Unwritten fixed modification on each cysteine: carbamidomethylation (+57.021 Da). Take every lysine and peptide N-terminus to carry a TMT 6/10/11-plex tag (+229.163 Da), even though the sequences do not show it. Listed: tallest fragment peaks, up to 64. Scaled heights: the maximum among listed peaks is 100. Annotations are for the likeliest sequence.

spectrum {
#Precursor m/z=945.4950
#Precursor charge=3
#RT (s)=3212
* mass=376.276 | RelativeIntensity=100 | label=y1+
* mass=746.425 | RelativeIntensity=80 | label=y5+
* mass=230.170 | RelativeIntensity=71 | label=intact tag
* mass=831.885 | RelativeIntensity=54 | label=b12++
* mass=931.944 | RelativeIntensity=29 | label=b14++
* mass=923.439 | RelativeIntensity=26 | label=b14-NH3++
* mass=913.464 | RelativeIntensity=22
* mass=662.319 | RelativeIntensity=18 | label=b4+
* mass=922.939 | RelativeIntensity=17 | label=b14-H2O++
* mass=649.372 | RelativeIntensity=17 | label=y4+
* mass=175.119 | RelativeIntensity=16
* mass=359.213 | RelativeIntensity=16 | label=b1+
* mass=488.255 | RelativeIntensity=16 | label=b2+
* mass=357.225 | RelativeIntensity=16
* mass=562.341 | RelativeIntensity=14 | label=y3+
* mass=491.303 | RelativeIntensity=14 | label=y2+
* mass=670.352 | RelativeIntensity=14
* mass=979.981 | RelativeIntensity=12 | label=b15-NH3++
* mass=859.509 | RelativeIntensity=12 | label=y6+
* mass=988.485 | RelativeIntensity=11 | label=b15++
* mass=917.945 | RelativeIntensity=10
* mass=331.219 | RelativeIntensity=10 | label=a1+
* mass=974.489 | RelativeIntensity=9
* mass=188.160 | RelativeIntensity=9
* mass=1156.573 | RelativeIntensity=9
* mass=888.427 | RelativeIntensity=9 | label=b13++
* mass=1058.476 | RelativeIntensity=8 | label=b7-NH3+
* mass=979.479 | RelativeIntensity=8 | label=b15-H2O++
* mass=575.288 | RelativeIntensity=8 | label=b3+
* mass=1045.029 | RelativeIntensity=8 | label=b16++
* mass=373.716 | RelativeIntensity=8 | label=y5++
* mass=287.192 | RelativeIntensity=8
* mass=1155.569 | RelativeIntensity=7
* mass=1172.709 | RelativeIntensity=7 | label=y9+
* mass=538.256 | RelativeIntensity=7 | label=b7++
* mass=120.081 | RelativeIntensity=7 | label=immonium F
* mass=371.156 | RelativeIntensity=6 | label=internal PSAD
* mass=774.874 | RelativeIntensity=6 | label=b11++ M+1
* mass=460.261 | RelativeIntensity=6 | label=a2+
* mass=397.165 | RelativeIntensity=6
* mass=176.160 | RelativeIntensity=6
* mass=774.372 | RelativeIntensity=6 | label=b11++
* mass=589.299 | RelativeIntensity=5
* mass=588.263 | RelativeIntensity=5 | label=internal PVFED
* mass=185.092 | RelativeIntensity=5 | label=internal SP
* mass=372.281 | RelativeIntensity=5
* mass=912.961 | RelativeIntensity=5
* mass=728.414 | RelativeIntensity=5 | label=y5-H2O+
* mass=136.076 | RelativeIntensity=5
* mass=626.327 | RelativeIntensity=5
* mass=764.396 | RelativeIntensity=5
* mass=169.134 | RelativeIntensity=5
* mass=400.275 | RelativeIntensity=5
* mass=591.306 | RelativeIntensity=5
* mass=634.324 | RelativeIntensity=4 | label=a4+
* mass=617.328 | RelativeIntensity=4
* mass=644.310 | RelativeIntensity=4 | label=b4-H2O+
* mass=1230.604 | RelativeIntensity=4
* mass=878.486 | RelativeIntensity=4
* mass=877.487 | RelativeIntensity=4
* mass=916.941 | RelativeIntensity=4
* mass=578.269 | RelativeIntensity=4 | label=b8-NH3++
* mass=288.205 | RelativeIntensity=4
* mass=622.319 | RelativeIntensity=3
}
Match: EESSPCRPVFEDLSLLPSADK
ID confidence: very high, 99%
Modifications: only the fixed ones | Chemical formula: C118[13C]8H202N28[15N]2O41S | Theoretical neutral mass: 2833.4574 Da | Explained intensity: 76% | Protein match: Cardiomyopathy-associated protein 5 (Cmya5, E9QLJ0) | Residues: 1176-1196 | Taxon: Mus musculus | Precursor neutral mass: 2833.463 Da | Order not shown by the fragments: P5-R7, P8-E11

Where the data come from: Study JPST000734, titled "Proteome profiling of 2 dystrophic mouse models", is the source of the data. Taxonomy: Mus musculus. Sample details: strain: C57BL/6 background; material: tibialis anterior muscle; health: mixed: healthy and Duchenne muscular dystrophy models; time: 16 weeks of age; multiplexed genotypes: wild type, mdx, mdx52 (3 mice each); fraction: IEF fraction 24. Protein digestion was performed with trypsin. Acquisition details: instrument Q Exactive, fragmentation HCD.